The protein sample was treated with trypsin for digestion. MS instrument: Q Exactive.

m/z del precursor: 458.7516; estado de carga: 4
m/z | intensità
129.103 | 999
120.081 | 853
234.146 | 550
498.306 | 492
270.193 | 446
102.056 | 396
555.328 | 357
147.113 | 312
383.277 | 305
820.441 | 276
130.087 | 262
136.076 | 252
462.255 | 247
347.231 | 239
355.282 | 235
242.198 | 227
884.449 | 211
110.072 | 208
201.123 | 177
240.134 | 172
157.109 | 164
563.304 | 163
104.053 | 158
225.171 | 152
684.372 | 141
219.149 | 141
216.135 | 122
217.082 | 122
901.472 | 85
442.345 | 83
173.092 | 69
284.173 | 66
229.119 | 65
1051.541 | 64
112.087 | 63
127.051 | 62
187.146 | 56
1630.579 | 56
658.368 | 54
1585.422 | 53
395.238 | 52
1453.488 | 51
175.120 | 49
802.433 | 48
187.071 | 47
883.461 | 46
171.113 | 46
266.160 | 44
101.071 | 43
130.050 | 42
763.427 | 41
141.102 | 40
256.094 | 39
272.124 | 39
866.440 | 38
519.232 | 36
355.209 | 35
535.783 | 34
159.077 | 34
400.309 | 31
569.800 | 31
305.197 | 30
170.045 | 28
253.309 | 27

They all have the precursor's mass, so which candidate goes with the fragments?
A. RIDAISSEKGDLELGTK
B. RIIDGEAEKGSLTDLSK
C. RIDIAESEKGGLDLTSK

Option B.

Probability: 99%
Fragment ions: 102.056 = imm(E), 112.087 = imm(R-17), 129.103 = y1-18, 130.087 = y1-17, 147.113 = y1, 159.077 = int(GE-28), 187.071 = int(GE), 201.123 = int(SL), 216.135 = y2-18, 217.082 = int(TD), 229.119 = int(ID), 234.146 = y2, 242.198 = a2, 270.193 = b2, 347.231 = y3, 355.282 = a3, 383.277 = b3, 462.255 = y4, 498.306 = b4, 555.328 = b5, 563.304 = y5, 569.800 = b11-18^2, 684.372 = b6, 763.427 = y7, 802.433 = y8-18, 820.441 = y8, 866.440 = b8-18, 884.449 = b8, 1051.541 = b10-18